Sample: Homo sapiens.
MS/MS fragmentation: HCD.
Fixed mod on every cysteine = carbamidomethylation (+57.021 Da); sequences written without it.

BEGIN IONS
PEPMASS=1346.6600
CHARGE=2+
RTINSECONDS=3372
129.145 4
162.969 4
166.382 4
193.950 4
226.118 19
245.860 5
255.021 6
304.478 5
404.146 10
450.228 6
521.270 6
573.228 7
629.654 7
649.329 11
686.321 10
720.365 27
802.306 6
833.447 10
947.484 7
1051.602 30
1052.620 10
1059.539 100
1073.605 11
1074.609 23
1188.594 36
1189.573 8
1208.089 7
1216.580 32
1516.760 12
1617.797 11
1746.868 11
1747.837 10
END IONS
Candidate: LFPQMSEIETSQLEPEIAQATSSR [0.90]
Modified residues: none; Protein: Sideroflexin-5 (SFXN5, Q8TD22); Observed mass: 2691.305 Da
Annotation:
PQ internal 226.118
y4 450.228
y5 521.270
y6 649.329
b6-18 686.321
y7 720.365
y8 833.447
y10 1059.539
y11 1188.594
y22-17(2+) 1208.089
y22(2+) 1216.580
y14 1516.760
y15 1617.797
y16 1746.868